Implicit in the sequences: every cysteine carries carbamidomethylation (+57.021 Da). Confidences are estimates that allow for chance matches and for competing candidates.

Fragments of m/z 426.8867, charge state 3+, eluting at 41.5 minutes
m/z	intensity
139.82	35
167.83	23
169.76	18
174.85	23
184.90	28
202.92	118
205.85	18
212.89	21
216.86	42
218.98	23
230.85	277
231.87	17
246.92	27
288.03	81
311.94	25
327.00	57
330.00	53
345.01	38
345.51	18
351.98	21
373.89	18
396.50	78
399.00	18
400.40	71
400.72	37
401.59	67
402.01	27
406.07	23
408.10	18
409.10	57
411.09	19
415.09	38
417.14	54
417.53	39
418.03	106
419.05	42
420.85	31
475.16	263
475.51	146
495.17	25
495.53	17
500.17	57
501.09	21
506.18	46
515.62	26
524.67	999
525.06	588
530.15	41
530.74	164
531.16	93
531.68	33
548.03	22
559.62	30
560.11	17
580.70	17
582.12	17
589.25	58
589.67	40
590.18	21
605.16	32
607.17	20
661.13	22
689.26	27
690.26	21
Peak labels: y5 (689.26), y7^2 +FI (475.16), y8^2 +V (524.67), a2 (202.92), b2 or y5^3 (230.85)
Peptide call: TEVFIYDHVR, near certain, 99%
Mods: none
Bonds covered: 3 of 9
Measured neutral mass: 1277.638 Da

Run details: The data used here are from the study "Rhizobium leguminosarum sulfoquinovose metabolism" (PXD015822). Sampled organism(s): Rhizobium cf. leguminosarum. Experimental condition: material: whole cell lysate; treatment: sulfoquinovose. Protein digestion was performed with trypsin. Acquisition details: instrument LTQ Orbitrap Elite, fragmentation CID. MS2 resolution: low (0.5 m/z tolerance).